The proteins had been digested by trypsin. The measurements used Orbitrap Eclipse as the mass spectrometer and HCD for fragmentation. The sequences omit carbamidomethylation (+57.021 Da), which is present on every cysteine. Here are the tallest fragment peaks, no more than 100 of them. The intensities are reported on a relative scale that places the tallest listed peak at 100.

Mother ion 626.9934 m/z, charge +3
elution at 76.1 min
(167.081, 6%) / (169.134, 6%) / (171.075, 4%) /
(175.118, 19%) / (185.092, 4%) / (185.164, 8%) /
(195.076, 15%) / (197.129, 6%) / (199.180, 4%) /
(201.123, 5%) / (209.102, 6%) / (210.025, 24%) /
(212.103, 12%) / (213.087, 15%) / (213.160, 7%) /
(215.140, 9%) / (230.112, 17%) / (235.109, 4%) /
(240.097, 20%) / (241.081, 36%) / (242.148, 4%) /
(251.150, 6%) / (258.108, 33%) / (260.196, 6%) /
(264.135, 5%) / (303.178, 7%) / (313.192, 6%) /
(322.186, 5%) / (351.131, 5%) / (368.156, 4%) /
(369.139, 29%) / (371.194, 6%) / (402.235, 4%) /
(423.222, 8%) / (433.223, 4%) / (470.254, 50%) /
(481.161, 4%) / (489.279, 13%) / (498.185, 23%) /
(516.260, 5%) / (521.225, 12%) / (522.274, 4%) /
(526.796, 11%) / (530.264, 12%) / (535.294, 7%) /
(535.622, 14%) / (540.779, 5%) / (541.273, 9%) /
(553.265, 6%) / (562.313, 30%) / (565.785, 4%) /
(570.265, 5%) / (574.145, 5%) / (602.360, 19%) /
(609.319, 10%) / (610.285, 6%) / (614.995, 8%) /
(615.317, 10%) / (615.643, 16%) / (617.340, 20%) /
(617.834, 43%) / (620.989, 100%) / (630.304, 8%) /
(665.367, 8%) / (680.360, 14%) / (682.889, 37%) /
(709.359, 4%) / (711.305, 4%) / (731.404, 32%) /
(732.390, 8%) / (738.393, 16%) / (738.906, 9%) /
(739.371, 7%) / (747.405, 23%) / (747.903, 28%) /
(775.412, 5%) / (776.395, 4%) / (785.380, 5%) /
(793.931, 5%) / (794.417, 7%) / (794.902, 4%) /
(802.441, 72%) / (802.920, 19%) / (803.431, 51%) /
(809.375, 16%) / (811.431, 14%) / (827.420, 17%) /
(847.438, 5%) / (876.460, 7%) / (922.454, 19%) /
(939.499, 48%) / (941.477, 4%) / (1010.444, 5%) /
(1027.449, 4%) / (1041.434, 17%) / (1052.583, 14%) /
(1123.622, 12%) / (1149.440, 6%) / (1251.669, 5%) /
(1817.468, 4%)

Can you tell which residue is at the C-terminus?
Arginine, i.e. R.

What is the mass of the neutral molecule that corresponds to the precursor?
1877.958 Da = 3 × (m/z − 1.00728).

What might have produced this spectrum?
- QEQELQALHAELSQVR (prob. 99%)

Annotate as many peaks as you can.
y1	175.118
internal LS	201.123
internal HA	209.102
a2	230.112
b2-H2O	240.097
b2-NH3	241.081
internal LQ	242.148
internal LH	251.150
b2	258.108
internal ALH	322.186
b3-H2O	368.156
b3-NH3	369.139
internal QEL	371.194
y8++	470.254
y4	489.279
b4-NH3	498.185
y9++	526.796
b9-H2O++	530.264
y10++	562.313
b10-H2O++	565.785
y5	602.360
b5-H2O	610.285
y11-H2O++	617.340
y11-NH3++	617.834
p-H2O+++	620.989
b11-H2O++	630.304
y12++	682.889
y6	731.404
y13-H2O++	738.393
b13++	739.371
y13++	747.405
y13++ iso1	747.903
y7	802.441
y14-NH3++	802.920
b7-H2O	809.375
y14++	811.431
b8-H2O	922.454
y8	939.499
y9	1052.583
y10	1123.622
y11	1251.669

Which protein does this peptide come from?
FYVE and coiled-coil domain-containing protein 1 (I79_015451, G3HWT7), residues 876 to 891; it is shared, with other genes numbering 2.

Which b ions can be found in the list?
b2 and b13.